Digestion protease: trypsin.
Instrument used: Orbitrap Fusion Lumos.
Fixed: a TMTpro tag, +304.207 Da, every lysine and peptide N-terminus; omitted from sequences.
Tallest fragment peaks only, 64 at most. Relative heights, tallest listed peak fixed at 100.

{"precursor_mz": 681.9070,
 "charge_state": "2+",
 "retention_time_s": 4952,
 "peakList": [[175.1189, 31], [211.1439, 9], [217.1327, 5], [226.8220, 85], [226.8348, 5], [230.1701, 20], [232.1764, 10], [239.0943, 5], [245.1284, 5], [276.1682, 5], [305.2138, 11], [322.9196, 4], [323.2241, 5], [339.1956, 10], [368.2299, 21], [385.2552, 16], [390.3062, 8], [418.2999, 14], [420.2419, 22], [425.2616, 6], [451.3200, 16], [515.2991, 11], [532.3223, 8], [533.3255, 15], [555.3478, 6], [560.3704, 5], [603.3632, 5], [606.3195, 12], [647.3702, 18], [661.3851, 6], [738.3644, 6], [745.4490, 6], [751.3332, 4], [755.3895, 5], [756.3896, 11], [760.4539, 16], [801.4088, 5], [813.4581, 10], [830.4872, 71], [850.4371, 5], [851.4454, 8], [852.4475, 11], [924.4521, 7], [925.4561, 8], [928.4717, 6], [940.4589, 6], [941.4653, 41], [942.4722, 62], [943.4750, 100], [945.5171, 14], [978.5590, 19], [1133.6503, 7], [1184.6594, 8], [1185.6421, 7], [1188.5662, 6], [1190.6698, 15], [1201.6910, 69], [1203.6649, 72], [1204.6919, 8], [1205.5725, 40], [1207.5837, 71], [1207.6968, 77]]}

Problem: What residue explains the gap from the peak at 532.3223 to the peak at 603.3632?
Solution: A gap of 71.0409 fits alanine (A), residue mass 71.0371.

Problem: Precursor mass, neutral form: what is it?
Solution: Result 1361.799 Da; calc: (m/z − 1.00728) × 2.

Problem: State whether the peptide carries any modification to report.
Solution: Modifications to report: none.

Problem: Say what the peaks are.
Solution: y1 (175.12), y3 (385.26), y4 (532.32), y5 (603.36), y7 (830.49), y8 (945.52), b1 (418.30), b2 (533.33), b3 (647.37), b4 (760.45), b6 (978.56), y3-NH3 (368.23), y4-NH3 (515.30), y7-NH3 (813.46), a1 (390.31), intact tag (305.21)

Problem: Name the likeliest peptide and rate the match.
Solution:
#1 LDNLAFPLR [99%]